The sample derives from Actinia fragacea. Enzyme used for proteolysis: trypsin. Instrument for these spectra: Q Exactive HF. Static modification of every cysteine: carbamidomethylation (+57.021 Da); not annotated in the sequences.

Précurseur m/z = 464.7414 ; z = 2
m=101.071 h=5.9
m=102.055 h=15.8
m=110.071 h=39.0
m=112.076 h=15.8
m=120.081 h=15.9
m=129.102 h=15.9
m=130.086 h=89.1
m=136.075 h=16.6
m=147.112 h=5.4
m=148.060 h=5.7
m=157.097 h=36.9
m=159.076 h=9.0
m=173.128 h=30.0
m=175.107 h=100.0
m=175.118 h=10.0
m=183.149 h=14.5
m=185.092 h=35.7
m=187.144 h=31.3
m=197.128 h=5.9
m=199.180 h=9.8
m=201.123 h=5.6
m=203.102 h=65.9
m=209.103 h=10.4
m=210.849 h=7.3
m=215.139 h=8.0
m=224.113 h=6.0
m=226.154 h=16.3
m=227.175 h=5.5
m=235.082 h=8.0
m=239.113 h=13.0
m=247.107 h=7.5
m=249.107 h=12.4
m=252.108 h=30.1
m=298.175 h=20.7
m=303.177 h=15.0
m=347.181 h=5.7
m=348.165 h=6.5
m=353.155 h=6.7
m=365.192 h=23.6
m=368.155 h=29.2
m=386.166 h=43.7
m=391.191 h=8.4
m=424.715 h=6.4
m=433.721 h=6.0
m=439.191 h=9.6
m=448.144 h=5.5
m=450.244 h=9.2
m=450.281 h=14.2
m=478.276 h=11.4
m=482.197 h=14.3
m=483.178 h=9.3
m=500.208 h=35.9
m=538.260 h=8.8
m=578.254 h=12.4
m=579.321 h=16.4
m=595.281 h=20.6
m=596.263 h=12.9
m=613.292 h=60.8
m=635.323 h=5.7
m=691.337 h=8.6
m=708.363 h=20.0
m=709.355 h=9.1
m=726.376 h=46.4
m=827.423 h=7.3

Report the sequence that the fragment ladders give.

Precursor m/z 464.7414, charge 2+, neutral mass 927.468 Da.

y ladder, read from the C-terminal end, beginning with water plus a proton (19.018):
y1 148.060: +129.042 = E
y2 249.107: +101.047 = T
y3 386.166: +137.059 = H
y4 500.208: +114.042 = N
y5 613.292: +113.084 = L/I
y6 726.376: +113.084 = L/I
y7 827.423: +101.047 = T
Difference between MH+ and the last y ion: 101.05 = T

Answer: the peptide is TTILNHTE, with calculated mass 927.466 Da. The mass differences alone cannot distinguish L from I.

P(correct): 0.99
Assignments:
102.055 imm(E)
110.071 imm(H)
148.060 y1
175.107 a2
185.092 b2-H2O
187.144 int. TI-CO
197.128 int. TI-H2O
199.180 int. IL-CO
203.102 b2
215.139 int. TI
224.113 int. NH-CO
227.175 int. IL
239.113 int. HT
249.107 y2
252.108 int. NH
298.175 b3-H2O
353.155 int. NHT
365.192 int. LNH
368.155 y3-H2O
386.166 y3
478.276 int. ILNH
482.197 y4-H2O
483.178 y4-NH3
500.208 y4
595.281 y5-H2O
596.263 y5-NH3
613.292 y5
708.363 y6-H2O
709.355 y6-NH3
726.376 y6
827.423 y7